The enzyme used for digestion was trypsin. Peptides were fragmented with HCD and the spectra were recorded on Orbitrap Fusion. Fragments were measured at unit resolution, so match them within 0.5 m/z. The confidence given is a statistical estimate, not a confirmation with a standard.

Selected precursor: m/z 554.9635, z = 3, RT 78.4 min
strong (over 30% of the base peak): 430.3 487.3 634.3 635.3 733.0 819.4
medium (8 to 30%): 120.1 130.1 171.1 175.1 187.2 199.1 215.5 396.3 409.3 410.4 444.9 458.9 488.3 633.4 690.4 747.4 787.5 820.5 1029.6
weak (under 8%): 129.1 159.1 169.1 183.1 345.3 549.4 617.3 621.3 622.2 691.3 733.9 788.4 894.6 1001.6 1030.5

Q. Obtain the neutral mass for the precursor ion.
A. 1661.869 Da, i.e. (m/z − 1.00728) × 3.

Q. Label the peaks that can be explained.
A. 175.1 [y1 +R], 430.3 [y4 +PAS], 487.3 [y5 +G], 634.3 [y6 +F], 747.4 [y7 +I], 733.0 [y12 2+], 199.1 [b2 +VV], 633.4 [b5 +YRD], 819.4 [b6 +W], 458.9 [b7 2+ +P], 1029.6 [b8 +I], 171.1 [a2], 120.1 [imm F], 159.1 [imm W], 488.3 [y5 isotope], 635.3 [y6 isotope], 820.5 [b6 isotope]

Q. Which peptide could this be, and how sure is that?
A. VVYRDWPIFGPASR
ID confidence: 99%
Other candidates: -